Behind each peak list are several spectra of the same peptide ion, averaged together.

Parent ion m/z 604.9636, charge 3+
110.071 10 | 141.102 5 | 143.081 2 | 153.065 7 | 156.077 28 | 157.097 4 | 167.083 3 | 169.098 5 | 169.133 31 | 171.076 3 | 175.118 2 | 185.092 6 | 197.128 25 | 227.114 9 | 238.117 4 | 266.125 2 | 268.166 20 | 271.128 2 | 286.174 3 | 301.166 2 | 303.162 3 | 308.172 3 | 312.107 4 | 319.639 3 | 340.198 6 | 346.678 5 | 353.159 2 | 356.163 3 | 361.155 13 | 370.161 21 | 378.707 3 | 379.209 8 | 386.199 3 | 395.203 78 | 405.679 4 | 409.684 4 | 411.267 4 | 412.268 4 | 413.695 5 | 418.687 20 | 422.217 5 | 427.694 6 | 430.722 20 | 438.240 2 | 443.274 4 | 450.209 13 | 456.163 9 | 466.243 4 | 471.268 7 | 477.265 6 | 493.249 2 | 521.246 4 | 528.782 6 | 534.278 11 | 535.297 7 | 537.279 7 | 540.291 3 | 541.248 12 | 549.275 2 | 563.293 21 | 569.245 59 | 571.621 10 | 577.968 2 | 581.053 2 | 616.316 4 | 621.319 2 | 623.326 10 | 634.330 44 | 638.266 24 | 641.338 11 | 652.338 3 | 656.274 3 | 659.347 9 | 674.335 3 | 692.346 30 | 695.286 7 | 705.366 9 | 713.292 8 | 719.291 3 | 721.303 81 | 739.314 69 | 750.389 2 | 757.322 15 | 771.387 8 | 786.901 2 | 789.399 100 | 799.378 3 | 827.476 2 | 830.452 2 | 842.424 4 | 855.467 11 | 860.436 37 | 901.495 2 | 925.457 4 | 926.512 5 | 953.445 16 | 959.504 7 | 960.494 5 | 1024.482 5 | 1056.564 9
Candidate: [iTRAQ4plex]-S[Phospho]SGLSTPVAPSAGHLAH [favoured]; alternatively [iTRAQ4plex]-SS[Phospho]GLSTPVAPSAGHLAH [outside chance]
These differ only in where the modification sits.
Protein match: KN motif and ankyrin repeat domain-containing protein 2 (Kank2, Q8BX02)
Peaks accounted for, taking the likeliest candidate: Imm-H 110.071 | internal-AP-CO 141.102 | y1 156.077 | internal-PS-CO 157.097 | internal-PS-H2O 167.083 | internal-AP 169.098 | internal-PV-CO 169.133 | internal-PS 185.092 | internal-PV 197.128 | y2 227.114 | internal-AGH 266.125 | internal-PVA 268.166 | b2-H3PO4 301.166 | y6++ 303.162 | internal-GHL 308.172 | b1 312.107 | y3 340.198 | y7++ 346.678 | internal-SAGH 353.159 | internal-AGHL 379.209 | y8-H2O++ 386.199 | y8++ 395.203 | y9++ 430.722 | internal-PSAGH 450.209 | b3 456.163 | b4-H3PO4 471.268 | y11++ 528.782 | y5 534.278 | a4 541.248 | internal-PSAGHL 563.293 | b4 569.245 | b5-H2O 638.266 | b5 656.274 | b6-H3PO4 659.347 | y7-H2O 674.335 | y7 692.346 | b6-H2O 739.314 | b6 757.322 | y8-H2O 771.387 | y8 789.399 | y9-H2O 842.424 | b8-H3PO4 855.467 | y9 860.436 | a8 925.457 | b9-H3PO4 926.512 | b8 953.445 | y10 959.504 | y10 M+1 960.494 | b9 1024.482 | y11 1056.564

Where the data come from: The sample was obtained from Mus musculus. The technique used to fragment the peptides was HCD.